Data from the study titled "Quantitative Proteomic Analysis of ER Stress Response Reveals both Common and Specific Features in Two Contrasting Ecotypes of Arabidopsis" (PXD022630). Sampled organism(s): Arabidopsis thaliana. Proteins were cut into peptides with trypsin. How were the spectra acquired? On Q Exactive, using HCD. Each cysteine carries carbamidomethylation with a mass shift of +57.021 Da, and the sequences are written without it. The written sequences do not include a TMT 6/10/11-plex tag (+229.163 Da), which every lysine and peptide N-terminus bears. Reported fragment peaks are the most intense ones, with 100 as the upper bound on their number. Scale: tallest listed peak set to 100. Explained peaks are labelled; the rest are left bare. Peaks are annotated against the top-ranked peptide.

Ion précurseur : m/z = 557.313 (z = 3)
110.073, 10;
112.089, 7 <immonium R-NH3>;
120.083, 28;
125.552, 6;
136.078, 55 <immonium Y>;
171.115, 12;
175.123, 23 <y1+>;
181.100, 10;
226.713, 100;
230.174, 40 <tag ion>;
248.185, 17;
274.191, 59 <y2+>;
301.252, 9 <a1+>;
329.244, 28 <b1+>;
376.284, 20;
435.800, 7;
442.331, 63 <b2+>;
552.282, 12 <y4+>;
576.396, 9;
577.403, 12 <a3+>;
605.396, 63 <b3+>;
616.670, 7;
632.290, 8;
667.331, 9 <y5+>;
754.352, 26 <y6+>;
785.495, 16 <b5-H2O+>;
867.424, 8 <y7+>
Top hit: VLYPTLSDYDVR (prob. 0.99)
Theoretical neutral mass: 1668.8926 Da
Share of listed intensity explained: 65%
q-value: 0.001
Order not fixed by the main ion series: P4-T5, Y9-D10